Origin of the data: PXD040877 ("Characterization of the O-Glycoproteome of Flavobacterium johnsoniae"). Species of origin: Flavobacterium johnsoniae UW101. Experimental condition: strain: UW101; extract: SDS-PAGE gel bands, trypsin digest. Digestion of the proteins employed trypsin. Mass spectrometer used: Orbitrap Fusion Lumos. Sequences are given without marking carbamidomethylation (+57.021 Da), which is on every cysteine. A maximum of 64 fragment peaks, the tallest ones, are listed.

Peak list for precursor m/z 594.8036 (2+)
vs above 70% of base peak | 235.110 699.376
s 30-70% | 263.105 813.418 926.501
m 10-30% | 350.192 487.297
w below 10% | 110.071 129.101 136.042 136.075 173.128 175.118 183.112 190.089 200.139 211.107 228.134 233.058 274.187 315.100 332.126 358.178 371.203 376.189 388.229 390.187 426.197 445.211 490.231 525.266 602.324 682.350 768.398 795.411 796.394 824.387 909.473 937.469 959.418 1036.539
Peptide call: M[+31.9898]VLNPDVNVR (prob. 0.85)
Modified residues: dioxidation on M1
Error: -3.5 ppm
Bond coverage: 8 of 9
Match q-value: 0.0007
Protein: 4Fe-4S ferredoxin, iron-sulfur binding domain protein (Fjoh_1635, A5FJF2)
Species: Flavobacterium johnsoniae
Neutral mass: 1187.593 Da
Identified fragments:
y1+ +R 175.118
y2+ +V 274.187
y3+ +N 388.229
y4+ +V 487.297
y5+ +D 602.324
y6+ +P 699.376
y6++ 350.192
y7+ +N 813.418
y8+ +L 926.501
b2+ +M[+31.9898]V 263.105
b3+ +L 376.189
b4+ +N 490.231
y3-NH3+ 371.203
y6-NH3+ 682.350
y7-H2O+ 795.411
y7-NH3+ 796.394
y8-NH3+ 909.473
b3-H2O+ 358.178
a1+ 136.042
a2+ 235.110
internal LN-CO 200.139
internal LN 228.134
internal NPDV 426.197
internal PDVNV 525.266